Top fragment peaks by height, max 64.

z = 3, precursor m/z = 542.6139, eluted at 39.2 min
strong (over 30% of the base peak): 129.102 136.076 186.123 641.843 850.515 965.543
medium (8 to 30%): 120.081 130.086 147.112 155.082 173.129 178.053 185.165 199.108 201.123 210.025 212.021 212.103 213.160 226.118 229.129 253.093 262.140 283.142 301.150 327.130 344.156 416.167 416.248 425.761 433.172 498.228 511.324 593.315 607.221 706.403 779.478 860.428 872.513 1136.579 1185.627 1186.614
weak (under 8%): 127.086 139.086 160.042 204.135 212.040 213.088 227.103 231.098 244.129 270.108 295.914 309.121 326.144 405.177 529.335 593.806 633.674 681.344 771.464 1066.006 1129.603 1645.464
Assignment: [+43.0058]-GKDPGYDASLRLYK (highly likely)
Bond coverage: 8 of 13
Residues whose order the peaks leave open: G1-K2, S9-Y13
Assignments:
147.112 → y1
779.478 → y6
850.515 → y7
425.761 → y7++
965.543 → y8
1185.627 → y10
593.315 → y10++
641.843 → y11++
229.129 → b2
344.156 → b3
498.228 → b5
129.102 → y1-H2O
130.086 → y1-NH3
212.103 → b2-NH3
326.144 → b3-H2O
327.130 → b3-NH3
270.108 → int. DPG
433.172 → int. DPGY
136.076 → immonium Y

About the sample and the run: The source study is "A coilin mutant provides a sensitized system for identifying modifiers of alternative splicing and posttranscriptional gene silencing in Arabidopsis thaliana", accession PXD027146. The sample is from Arabidopsis thaliana. Recorded for this sample: strain: Col-0; material: seedlings; time: 2 weeks old. Protease for the digest: trypsin. Acquired on Q Exactive with HCD.